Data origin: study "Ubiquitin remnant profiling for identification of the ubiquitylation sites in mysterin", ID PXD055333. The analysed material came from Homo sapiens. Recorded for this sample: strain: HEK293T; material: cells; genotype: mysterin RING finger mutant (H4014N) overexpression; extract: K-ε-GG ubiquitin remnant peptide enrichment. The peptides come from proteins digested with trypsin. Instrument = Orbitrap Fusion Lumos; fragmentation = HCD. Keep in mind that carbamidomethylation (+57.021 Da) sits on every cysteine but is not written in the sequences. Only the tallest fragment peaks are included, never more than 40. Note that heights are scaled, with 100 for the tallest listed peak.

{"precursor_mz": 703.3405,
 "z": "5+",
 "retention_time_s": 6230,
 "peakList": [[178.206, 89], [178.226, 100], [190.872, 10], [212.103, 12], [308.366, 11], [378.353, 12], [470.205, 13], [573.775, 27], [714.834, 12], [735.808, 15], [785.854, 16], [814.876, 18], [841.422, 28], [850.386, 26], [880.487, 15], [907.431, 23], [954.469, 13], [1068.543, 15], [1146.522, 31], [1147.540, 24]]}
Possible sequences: {"KHSADVMSEMAQIAEALLQAGANPNMQDSK(+114.04)GR": "60%"}
Interpreted peaks: 1146.522 y9+, 573.775 y9++, 850.386 b16++, 814.876 b15++, 785.854 y14-NH3++, 954.469 b18-H2O++, 714.834 b13++